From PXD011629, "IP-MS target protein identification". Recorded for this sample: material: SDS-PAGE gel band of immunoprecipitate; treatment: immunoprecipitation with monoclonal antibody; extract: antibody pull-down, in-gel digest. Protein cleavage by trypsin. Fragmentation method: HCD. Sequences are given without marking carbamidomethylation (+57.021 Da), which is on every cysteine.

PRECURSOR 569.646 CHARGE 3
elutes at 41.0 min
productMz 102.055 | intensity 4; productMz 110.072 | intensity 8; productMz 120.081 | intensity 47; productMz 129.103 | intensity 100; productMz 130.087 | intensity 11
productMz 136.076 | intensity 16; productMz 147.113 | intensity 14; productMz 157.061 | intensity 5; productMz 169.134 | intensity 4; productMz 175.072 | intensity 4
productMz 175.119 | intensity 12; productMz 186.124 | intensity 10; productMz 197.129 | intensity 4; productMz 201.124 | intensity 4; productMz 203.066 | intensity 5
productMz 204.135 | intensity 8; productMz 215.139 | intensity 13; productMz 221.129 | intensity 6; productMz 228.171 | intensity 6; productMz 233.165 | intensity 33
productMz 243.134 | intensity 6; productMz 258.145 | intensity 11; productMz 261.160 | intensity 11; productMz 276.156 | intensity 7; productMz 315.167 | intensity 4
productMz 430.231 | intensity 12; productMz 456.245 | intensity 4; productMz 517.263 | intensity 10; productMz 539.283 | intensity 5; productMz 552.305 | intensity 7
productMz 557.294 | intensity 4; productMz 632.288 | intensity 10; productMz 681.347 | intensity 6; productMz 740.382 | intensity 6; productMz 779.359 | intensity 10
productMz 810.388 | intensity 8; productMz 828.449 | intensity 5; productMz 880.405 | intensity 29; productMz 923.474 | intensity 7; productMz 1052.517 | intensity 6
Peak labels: y1 +K = 147.11, y2 +E = 276.16, y4 +YL = 552.31, y5 +E = 681.35, y6 +E = 810.39, y7 +L = 923.47, y8 +E = 1052.52, y12^2+ = 740.38, b2 +VK = 228.17, y1-H2O = 129.10, y1-NH3 = 130.09, y2-H2O = 258.15, int EGK = 315.17, immonium E = 102.06, immonium Y = 136.08
Ranking: {"VKLEGKELEEYLEK": 0.99}
Elemental formula: C77H127N17O26
Matched intensity: 44%
Residues whose order the peaks leave open: V1-K2, L3-K6, Y11-L12